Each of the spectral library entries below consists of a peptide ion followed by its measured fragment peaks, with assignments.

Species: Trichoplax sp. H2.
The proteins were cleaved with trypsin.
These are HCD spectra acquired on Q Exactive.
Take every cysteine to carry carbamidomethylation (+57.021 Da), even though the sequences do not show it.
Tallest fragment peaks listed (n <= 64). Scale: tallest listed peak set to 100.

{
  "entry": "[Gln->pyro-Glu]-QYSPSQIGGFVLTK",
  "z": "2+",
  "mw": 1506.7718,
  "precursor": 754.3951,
  "mz": [117.89, 120.08, 129.10, 130.09, 136.08, 145.10, 147.11, 157.10, 167.08, 168.98, 171.11, 173.06, 173.09, 175.12, 185.09, 185.17, 187.07, 187.14, 199.18, 201.12, 215.14, 216.10, 242.45, 248.16, 258.14, 295.14, 296.19, 313.15, 361.18, 361.24, 391.19, 458.21, 507.89, 518.29, 573.82, 635.35, 664.40, 721.42, 787.35, 800.04, 834.50, 918.45, 962.52, 1049.56, 1139.76, 1146.66, 1246.59, 1503.08],
  "intensity": [6.6, 26.8, 31.3, 10.3, 13.8, 10.0, 37.3, 13.7, 7.6, 6.3, 8.4, 7.8, 16.1, 11.0, 26.0, 8.8, 7.0, 12.4, 7.6, 12.2, 8.5, 8.0, 6.9, 30.9, 7.6, 24.8, 7.8, 56.2, 7.5, 37.5, 6.8, 7.9, 7.6, 7.5, 14.9, 8.9, 9.6, 100.0, 7.6, 9.4, 43.2, 10.6, 12.1, 26.7, 7.4, 9.4, 8.1, 6.9],
  "label": ["", "immonium F", "y_1-18", "y_1-17", "immonium Y", "", "y_1", "int. SP-28", "int. SP-18", "", "int. IG", "", "", "", "int. SP", "", "", "int. LT-28", "", "", "int. LT", "int. SQ", "", "y_2", "", "int. PSQ-18", "", "int. PSQ", "int. GGFV", "y_3", "", "", "", "", "y_11^2", "", "y_6", "y_7", "b_7", "", "y_8", "", "", "", "", "y_11", "", ""]
}
Probability: 99%

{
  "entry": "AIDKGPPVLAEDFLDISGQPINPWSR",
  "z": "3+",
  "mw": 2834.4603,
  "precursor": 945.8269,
  "mz": [201.12, 211.14, 225.12, 228.13, 229.12, 235.11, 242.15, 244.13, 246.15, 262.15, 263.10, 270.14, 298.14, 316.11, 325.19, 357.17, 376.18, 389.14, 420.21, 429.19, 435.23, 470.25, 491.21, 504.21, 528.26, 533.29, 545.28, 553.74, 610.28, 643.31, 659.32, 677.35, 778.45, 791.41, 800.45, 804.37, 869.46, 891.53, 901.50, 910.36, 962.56, 997.52, 1016.53, 1017.51, 1054.54, 1090.50, 1091.58, 1097.55, 1106.48, 1129.60, 1141.57, 1182.62, 1183.59, 1188.61, 1206.63, 1254.66, 1285.61, 1297.67, 1298.15, 1329.71, 1369.68, 1370.66, 1550.83, 1581.80],
  "intensity": [16.5, 9.0, 3.8, 4.6, 12.9, 4.1, 14.7, 9.3, 3.9, 8.4, 4.2, 4.6, 9.5, 4.9, 10.3, 11.8, 8.8, 4.3, 4.2, 4.7, 15.2, 8.3, 4.0, 7.9, 4.9, 9.0, 54.5, 16.6, 12.3, 10.2, 28.0, 4.7, 19.9, 4.5, 25.1, 4.1, 100.0, 16.9, 16.1, 9.8, 4.1, 9.5, 19.7, 4.2, 32.9, 4.0, 4.3, 4.5, 9.4, 20.3, 33.8, 4.9, 3.9, 9.2, 12.7, 5.0, 12.0, 5.1, 5.0, 4.4, 11.9, 4.6, 3.9, 4.0],
  "label": ["int. IS", "int. PI", "", "int. IN", "int. ID", "int. DF-28", "", "int. DK", "", "y_2", "int. DF", "", "", "int. AED", "int. PIN", "", "int. DFL", "", "", "int. LAED", "y_7^2", "", "int. DFLD", "", "y_4-17", "", "y_4", "", "", "", "y_5", "b_13^2", "b_8", "b_15^2", "", "", "y_7", "b_9", "", "", "b_10", "y_8", "", "", "y_9", "", "", "", "", "", "y_10", "", "", "b_12-18", "b_12", "y_11", "", "", "", "", "y_12", "", "", "b_15"]
}
Probability: 99%

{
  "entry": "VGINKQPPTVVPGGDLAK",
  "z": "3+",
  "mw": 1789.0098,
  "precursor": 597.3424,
  "mz": [84.04, 84.08, 86.10, 87.06, 96.76, 101.07, 102.06, 110.07, 120.08, 129.10, 130.09, 136.08, 143.12, 147.11, 157.10, 159.11, 171.11, 171.15, 173.13, 175.12, 182.04, 183.11, 187.11, 187.14, 200.14, 201.12, 212.10, 215.14, 218.15, 226.12, 243.14, 249.12, 262.08, 263.07, 265.12, 277.12, 278.15, 282.18, 327.13, 329.18, 331.24, 346.14, 364.15, 380.16, 417.22, 440.21, 459.76, 483.25, 495.30, 511.25, 512.32, 518.26, 560.30, 617.34, 622.36, 640.37, 657.36, 730.42, 756.43, 818.41, 855.49, 916.52, 1034.59, 1036.55],
  "intensity": [10.2, 19.1, 100.0, 5.1, 5.3, 9.6, 7.5, 9.4, 28.7, 30.2, 7.7, 18.9, 9.0, 17.0, 6.4, 3.0, 6.4, 4.6, 8.4, 14.6, 2.6, 3.8, 2.8, 13.8, 2.9, 7.5, 4.9, 5.1, 6.1, 6.9, 4.7, 17.6, 2.9, 10.6, 2.8, 14.5, 5.0, 2.8, 18.9, 43.8, 8.6, 10.0, 7.6, 2.8, 8.8, 4.8, 4.4, 2.9, 2.6, 7.5, 5.6, 13.3, 8.2, 10.7, 4.9, 12.7, 70.8, 20.9, 10.6, 7.7, 2.9, 9.3, 2.6, 2.7],
  "label": ["immonium Q-17", "immonium K-17", "immonium L/I", "immonium N", "", "immonium Q", "", "", "", "a_2", "y_1-17", "", "int. GI-28", "y_1", "b_2", "", "int. GI", "", "", "", "", "", "", "", "y_2-18", "y_2-17", "int. PGG", "", "y_2", "int. QP", "int. NK", "", "", "", "", "", "", "", "int. PGGD", "y_7^2", "y_3", "", "", "", "", "int. PGGDL", "", "", "b_5-17", "int. PGGDLA", "b_5", "", "y_6", "", "b_6-18", "b_6", "y_7", "", "y_8", "", "y_9", "", "b_10", ""]
}
Probability: 99%